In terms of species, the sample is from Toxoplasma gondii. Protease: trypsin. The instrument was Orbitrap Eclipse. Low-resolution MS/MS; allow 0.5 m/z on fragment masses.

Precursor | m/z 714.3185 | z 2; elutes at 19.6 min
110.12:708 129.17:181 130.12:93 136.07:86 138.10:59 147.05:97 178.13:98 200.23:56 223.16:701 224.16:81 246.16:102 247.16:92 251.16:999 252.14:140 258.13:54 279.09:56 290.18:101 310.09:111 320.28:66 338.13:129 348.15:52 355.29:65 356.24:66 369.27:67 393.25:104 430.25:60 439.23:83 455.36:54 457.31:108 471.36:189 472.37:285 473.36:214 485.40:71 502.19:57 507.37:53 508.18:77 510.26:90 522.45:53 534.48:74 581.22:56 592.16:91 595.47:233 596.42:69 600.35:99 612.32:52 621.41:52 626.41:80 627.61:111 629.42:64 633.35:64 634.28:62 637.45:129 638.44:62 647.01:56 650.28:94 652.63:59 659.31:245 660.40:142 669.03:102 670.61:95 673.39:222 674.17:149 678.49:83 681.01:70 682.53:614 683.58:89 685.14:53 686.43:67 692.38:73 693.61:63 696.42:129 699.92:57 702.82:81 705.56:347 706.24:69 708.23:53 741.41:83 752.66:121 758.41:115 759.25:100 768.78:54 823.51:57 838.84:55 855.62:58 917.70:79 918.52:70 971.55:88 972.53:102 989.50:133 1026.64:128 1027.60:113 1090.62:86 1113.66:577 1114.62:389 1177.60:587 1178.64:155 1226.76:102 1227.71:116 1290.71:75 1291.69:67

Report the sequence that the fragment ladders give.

With a charge of 2+, the precursor at m/z 714.3185 amounts to 1426.622 Da as a neutral molecule.

y series, read from the C-terminus, starting from water plus a proton (19.018):
y1 147.05: +128.03 = K/Q
y3 457.31: +310.26 = perhaps F + Y, or M(+15.99) + Y (order unknown)
y5 659.31: +202.00 = perhaps A + M, or D + S, or T + T (order unknown)
y6 758.41: +99.10 = V
y8 989.50: +231.09 = perhaps A + C(+57.02) (order unknown)
y9 1090.62: +101.12 = T
y10 1177.60: +86.98 = S
y11 1290.71: +113.11 = L/I
Whole peptide (MH+) minus the last y ion: 136.92 = H

The b series is read from the N-terminus and starts from a proton (1.007):
b2 251.16: +250.15 = perhaps H + L/I, or S + Y (order unknown)
b3 338.13: +86.97 = S
b4 439.23: +101.10 = T
b5 510.26: +71.03 = A
b 971.55: +461.29 = a stretch of undetermined residues
Last b ion to MH+ minus water: 438.07 = a stretch of undetermined residues

The complement of y 758.41 lies 159.97 from b 510.26: C(+57.02)

Putting the steps together: HLSTAC[Carbamidomethyl]V[gap 202.00][gap 310.26](K/Q). This is not a full sequence. L = Leu or Ile.

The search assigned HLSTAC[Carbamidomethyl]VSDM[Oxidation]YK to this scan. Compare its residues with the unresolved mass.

202.00 Da is SD, whose residues add up to 202.059.
310.26 Da is M[Oxidation]Y, whose residues add up to 310.099.
Whole peptide: calculated 1426.622 Da, measured 1426.622.

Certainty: firm
Peak annotations:
y1-H2O: 129.17
imm(Y): 136.07
y1: 147.05
a2: 223.16
b2: 251.16
y2 or a3: 310.09
b3-H2O: 320.28
b3: 338.13
b4: 439.23
y3: 457.31
b5: 510.26
y5: 659.31
p-H2O²⁺: 705.56
y6-NH3 or a7: 741.41
y6: 758.41
b9: 971.55
y8: 989.50
y9: 1090.62
y10: 1177.60
y10+i: 1178.64
y11: 1290.71
y11+i: 1291.69